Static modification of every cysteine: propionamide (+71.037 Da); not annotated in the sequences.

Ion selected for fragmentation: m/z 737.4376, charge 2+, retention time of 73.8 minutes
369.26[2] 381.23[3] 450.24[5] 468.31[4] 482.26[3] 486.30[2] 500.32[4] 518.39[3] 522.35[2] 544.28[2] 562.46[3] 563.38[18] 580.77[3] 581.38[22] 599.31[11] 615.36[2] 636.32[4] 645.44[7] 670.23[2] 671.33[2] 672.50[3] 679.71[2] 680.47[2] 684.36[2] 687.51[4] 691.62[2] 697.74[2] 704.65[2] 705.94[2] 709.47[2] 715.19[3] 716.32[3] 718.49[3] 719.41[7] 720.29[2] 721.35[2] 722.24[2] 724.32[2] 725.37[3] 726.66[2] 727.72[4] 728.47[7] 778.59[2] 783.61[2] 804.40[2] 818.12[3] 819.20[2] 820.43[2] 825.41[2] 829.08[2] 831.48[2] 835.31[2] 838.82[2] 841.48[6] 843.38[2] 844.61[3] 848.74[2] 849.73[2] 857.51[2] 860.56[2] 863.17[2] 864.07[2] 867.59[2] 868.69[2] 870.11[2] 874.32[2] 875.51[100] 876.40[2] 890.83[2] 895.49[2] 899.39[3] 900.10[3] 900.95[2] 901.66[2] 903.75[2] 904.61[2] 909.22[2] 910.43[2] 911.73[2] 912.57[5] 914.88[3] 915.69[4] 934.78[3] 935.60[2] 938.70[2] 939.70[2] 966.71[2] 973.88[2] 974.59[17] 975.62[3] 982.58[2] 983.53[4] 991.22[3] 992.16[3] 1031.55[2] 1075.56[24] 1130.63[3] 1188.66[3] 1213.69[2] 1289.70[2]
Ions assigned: [(518.39, "y6"), (875.51, "y9"), (974.59, "y10"), (1075.56, "y11"), (1188.66, "y12"), (645.44, "y13^2"), (599.31, "b6"), (381.23, "b4-18"), (482.26, "b5-18"), (581.38, "b6-18"), (728.47, "precursor-18^2"), (876.40, "y9 iso1"), (975.62, "y10 iso1")]
Hits:
- AITITVPFLSAVGGK (0.99)
Modifications: none
Formula: C69H116N16O19
Intensity explained: 47%
Cleavages seen: 6 of 14
Order not shown by the fragments: A1-I2, P7-L9, S10-K15

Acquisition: Digestion protease: trypsin. The measurements used LTQ Orbitrap Velos as the mass spectrometer and CID for fragmentation. Fragment masses are of low resolution, good to about 0.5 m/z.